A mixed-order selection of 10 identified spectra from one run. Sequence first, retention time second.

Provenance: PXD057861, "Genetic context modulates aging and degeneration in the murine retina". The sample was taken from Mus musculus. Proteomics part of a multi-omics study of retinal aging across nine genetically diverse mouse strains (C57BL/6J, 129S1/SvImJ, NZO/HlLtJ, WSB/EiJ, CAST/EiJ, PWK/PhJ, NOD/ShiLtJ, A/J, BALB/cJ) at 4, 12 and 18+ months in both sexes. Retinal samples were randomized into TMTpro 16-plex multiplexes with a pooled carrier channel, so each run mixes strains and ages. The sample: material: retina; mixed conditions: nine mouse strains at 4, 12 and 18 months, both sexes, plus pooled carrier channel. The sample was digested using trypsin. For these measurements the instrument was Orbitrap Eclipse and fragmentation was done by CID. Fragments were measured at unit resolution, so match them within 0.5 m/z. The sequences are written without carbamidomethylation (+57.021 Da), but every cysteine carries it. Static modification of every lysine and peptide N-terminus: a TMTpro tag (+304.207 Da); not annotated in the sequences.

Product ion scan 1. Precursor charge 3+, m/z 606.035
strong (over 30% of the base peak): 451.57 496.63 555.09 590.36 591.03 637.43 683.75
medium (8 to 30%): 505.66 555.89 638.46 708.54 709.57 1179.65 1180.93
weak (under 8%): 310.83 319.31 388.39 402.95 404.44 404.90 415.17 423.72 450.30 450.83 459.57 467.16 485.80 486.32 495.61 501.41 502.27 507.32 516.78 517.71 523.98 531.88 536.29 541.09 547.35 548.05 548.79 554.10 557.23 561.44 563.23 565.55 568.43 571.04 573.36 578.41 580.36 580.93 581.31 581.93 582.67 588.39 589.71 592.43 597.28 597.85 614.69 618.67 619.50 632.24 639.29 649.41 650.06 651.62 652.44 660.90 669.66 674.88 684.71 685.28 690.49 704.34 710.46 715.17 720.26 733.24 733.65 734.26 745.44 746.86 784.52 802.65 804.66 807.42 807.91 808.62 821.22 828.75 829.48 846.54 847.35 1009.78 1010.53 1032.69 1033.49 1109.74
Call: VDILTYVAWK
Estimated confidence: 0.99
Fragment assignments:
  319.31 y2 2+
  451.57 y1
  485.80 y5 2+
  496.63 b6-H2O 2+
  505.66 b6 2+
  536.29 y6 2+
  555.09 b7 2+
  590.36 b8 2+
  619.50 y2-H2O
  637.43 y2
  638.46 y2 M+1
  649.41 y8 2+
  683.75 b9 2+
  708.54 y3
  709.57 y3 M+1
  846.54 b5
  847.35 b5 M+1
  1009.78 b6
  1179.65 b8
tR = 127.7 min

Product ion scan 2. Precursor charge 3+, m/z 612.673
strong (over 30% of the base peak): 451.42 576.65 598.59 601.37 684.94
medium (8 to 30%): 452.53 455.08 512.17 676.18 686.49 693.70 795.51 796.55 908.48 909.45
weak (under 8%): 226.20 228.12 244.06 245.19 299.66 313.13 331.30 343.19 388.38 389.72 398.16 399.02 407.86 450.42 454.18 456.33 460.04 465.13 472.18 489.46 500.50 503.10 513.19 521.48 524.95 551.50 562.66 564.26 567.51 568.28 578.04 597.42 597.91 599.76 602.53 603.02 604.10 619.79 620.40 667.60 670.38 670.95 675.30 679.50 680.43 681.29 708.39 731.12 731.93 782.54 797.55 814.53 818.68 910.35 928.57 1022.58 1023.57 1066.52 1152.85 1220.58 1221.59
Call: FVEDLNESFK
Estimated confidence: 0.99
Fragment assignments:
  343.19 y3 2+
  407.86 y4 2+
  451.42 y1
  452.53 y1 M+1
  455.08 b5 2+
  465.13 y5 2+
  512.17 b6 2+
  551.50 b2
  567.51 b7-H2O 2+
  576.65 b7 2+
  598.59 y2
  599.76 y2 M+1
  619.79 b8 2+
  667.60 y3-H2O
  680.43 b3
  681.29 b3 M+1
  693.70 b9 2+
  795.51 b4
  814.53 y4
  908.48 b5
  909.45 b5 M+1
  1022.58 b6
  1023.57 y6-H2O
  1220.58 b8-H2O
tR = 99.9 min

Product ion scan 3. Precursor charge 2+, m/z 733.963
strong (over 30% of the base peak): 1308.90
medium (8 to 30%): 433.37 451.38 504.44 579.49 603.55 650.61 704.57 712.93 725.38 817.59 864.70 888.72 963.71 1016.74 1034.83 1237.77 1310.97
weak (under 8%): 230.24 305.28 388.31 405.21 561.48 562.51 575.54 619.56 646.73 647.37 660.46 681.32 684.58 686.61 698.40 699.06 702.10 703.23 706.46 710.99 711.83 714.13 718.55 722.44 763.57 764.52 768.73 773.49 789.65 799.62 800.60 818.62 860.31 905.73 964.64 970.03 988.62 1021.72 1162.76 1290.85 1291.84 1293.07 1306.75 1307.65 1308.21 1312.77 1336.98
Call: QAVTLAQK
Estimated confidence: 0.99
Fragment assignments:
  433.37 b1
  451.38 y1
  504.44 b2
  562.51 y2-NH3
  575.54 a3
  579.49 y2
  603.55 b3
  650.61 y3
  686.61 b4-H2O
  704.57 b4
  725.38 p-H2O 2+
  763.57 y4
  764.52 y4 M+1
  799.62 b5-H2O
  817.59 b5
  818.62 b5 M+1
  864.70 y5
  888.72 b6
  963.71 y6
  964.64 y6 M+1
  1016.74 b7
  1034.83 y7
tR = 58.2 min

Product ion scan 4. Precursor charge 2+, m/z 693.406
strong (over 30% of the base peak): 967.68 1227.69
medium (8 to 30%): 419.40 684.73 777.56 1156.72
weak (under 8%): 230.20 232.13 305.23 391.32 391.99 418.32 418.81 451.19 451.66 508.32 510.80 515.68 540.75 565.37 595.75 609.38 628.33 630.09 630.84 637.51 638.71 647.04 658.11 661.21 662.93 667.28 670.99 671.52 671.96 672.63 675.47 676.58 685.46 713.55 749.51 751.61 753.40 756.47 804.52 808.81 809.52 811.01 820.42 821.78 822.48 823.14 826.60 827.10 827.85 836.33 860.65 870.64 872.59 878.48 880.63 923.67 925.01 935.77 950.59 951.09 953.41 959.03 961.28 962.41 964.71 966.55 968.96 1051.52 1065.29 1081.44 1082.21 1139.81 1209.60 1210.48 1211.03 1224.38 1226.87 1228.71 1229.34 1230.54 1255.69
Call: NPNFTGK
Estimated confidence: 0.99
Fragment assignments:
  419.40 b1
  508.32 y2
  609.38 y3
  684.73 p-H2O 2+
  756.47 y4
  777.56 b4
  870.64 y5
  878.48 b5
  967.68 y6
tR = 53.3 min

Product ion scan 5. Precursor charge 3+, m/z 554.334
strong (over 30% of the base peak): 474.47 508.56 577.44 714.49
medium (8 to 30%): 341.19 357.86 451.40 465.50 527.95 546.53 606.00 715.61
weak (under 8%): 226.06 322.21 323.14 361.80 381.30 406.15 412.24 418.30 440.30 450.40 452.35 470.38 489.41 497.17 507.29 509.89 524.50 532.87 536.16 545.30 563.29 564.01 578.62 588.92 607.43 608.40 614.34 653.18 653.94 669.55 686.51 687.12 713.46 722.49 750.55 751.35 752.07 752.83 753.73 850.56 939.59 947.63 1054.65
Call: LQPAPQDVGK
Estimated confidence: 0.99
Fragment assignments:
  357.86 b4 2+
  451.40 y1
  452.35 y1 M+1
  465.50 y6-H2O 2+
  470.38 b6 2+
  474.47 y6 2+
  508.56 y2
  527.95 b7 2+
  546.53 b2
  577.44 b8 2+
  606.00 b9 2+
  607.43 y3
  608.40 y3 M+1
  714.49 b4
  715.61 b4 M+1
  722.49 y4
  850.56 y5
  939.59 b6
  947.63 y6
  1054.65 b7
tR = 63.0 min

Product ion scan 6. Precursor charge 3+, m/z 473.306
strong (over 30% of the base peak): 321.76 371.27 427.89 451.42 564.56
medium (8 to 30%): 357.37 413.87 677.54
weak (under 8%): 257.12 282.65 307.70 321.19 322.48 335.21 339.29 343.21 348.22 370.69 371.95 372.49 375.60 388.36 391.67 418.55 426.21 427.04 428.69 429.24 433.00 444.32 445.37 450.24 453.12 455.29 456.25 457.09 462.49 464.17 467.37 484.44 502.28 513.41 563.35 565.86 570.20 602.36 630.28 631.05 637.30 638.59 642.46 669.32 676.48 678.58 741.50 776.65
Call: AHEVILK
Estimated confidence: 0.98
Fragment assignments:
  321.76 b3 2+
  371.27 b4 2+
  427.89 b5 2+
  451.42 y1
  484.44 b6 2+
  513.41 b2
  564.56 y2
  642.46 b3
  677.54 y3
  678.58 y3 M+1
  741.50 b4
  776.65 y4
tR = 51.3 min

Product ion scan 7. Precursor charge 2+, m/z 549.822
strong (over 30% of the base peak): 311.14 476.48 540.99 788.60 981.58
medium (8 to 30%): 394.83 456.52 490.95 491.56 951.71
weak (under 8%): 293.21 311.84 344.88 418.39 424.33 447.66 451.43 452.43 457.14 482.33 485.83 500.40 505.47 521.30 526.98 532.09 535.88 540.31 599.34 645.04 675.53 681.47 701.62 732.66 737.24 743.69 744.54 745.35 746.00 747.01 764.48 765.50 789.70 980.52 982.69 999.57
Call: ISGLIYE
Estimated confidence: 0.95
Fragment assignments:
  311.14 y2
  418.39 b1
  424.33 y3
  505.47 b2
  540.99 p-H2O 2+
  675.53 b4
  681.47 y6
  788.60 b5
  789.70 b5 M+1
  951.71 b6
tR = 105.9 min

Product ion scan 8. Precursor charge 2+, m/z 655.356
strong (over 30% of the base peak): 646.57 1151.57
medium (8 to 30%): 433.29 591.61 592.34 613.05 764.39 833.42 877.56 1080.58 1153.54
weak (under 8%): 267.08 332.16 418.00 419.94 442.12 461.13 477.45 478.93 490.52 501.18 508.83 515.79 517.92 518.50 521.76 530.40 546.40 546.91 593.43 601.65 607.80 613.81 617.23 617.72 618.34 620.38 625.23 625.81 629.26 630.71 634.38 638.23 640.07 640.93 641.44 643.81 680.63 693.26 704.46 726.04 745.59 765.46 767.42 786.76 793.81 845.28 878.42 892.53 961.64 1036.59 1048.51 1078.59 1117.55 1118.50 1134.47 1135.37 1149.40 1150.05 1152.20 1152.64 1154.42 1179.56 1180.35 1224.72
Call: QIASEQSSR
Estimated confidence: 0.99
Fragment assignments:
  433.29 b1
  477.45 y4
  546.40 b2
  617.23 b3
  646.57 p-H2O 2+
  693.26 y6
  704.46 b4
  764.39 y7
  765.46 y7 M+1
  833.42 b5
  877.56 y8
  878.42 y8 M+1
  961.64 b6
  1048.51 b7
  1117.55 b8-H2O
  1118.50 b8-H2O M+1
tR = 29.3 min

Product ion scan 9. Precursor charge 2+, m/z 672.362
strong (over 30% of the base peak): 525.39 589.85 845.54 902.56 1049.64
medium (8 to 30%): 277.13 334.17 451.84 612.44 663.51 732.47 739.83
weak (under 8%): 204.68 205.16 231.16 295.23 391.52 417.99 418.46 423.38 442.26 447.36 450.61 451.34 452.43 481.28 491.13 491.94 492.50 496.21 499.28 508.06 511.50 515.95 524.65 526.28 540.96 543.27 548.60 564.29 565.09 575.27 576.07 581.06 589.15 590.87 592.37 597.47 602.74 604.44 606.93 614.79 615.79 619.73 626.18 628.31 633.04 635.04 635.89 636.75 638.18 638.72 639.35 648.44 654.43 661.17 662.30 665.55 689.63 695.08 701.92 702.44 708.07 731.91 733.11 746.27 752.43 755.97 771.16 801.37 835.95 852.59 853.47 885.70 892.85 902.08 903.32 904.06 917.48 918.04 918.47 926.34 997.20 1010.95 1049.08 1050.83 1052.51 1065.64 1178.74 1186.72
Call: LGEQLGFEF
Estimated confidence: 0.99
Fragment assignments:
  277.13 y2-H2O
  295.23 y2
  418.46 b1
  442.26 y3
  447.36 a2
  499.28 y4
  604.44 b3
  612.44 y5
  663.51 p-H2O 2+
  732.47 b4
  845.54 b5
  902.56 b6
  1049.64 b7
  1050.83 b7 M+1
  1178.74 b8
tR = 131.9 min

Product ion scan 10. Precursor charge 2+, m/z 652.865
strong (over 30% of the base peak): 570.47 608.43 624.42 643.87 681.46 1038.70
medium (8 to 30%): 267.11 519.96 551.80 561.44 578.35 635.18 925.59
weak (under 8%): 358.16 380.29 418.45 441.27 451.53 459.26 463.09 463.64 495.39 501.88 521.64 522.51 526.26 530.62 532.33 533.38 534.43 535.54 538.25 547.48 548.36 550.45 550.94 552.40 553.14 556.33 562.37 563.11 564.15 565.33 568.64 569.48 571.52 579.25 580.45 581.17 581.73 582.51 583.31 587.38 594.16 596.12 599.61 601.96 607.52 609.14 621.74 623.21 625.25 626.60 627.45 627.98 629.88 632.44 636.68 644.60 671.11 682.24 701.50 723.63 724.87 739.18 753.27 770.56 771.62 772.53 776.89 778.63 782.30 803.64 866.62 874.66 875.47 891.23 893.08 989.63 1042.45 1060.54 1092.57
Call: YNVPFLTF
Estimated confidence: 0.95
Fragment assignments:
  267.11 y2
  582.51 b2
  624.42 y5
  625.25 y5 M+1
  643.87 p-H2O 2+
  681.46 b3
  925.59 b5
  1038.70 b6
tR = 144.1 min